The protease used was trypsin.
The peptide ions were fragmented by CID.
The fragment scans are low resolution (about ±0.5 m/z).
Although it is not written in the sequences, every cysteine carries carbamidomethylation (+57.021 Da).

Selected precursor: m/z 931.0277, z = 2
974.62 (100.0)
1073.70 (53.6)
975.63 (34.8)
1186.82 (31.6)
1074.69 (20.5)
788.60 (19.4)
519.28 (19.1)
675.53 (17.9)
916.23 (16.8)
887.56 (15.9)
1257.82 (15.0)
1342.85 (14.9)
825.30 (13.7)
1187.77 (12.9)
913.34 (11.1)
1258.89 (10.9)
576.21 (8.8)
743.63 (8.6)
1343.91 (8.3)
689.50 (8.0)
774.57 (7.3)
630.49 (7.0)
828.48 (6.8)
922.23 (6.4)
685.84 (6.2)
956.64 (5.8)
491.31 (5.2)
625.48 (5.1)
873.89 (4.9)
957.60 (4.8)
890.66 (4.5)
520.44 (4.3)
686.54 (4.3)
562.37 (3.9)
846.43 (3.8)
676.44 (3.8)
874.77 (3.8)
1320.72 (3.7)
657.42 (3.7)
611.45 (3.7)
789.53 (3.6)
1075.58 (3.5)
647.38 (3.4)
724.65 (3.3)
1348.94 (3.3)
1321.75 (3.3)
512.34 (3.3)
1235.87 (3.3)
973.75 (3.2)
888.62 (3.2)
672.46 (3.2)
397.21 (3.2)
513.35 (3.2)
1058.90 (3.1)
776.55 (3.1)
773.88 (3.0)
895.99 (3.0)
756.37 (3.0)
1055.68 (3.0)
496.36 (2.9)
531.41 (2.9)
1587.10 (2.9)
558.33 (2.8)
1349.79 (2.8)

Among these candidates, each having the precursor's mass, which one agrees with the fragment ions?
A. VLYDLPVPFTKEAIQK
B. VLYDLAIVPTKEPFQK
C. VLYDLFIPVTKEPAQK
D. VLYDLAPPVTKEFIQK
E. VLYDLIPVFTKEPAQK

Answer: B, VLYDLAIVPTKEPFQK. Matched b and y ions stand at 7 for A, 15 for B, 6 for C, 9 for D and 7 for E.

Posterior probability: 0.99
Fragment annotation: 491.31 = b4; 519.28 = y4; 520.44 = y4+i; 630.49 = y5-H2O; 647.38 = a6; 657.42 = b6-H2O; 675.53 = b6; 676.44 = b6+i; 743.63 = y13²⁺; 776.55 = y6; 788.60 = b7; 789.53 = b7+i; 825.30 = y14²⁺; 887.56 = b8; 888.62 = b8+i; 922.23 = parent-H2O²⁺; 974.62 = y8; 975.63 = y8+i; 1055.68 = y9-H2O; 1073.70 = y9; 1074.69 = y9+i; 1186.82 = y10; 1187.77 = y10+i; 1257.82 = y11; 1258.89 = y11+i; 1342.85 = b12; 1343.91 = b12+i; 1587.10 = b14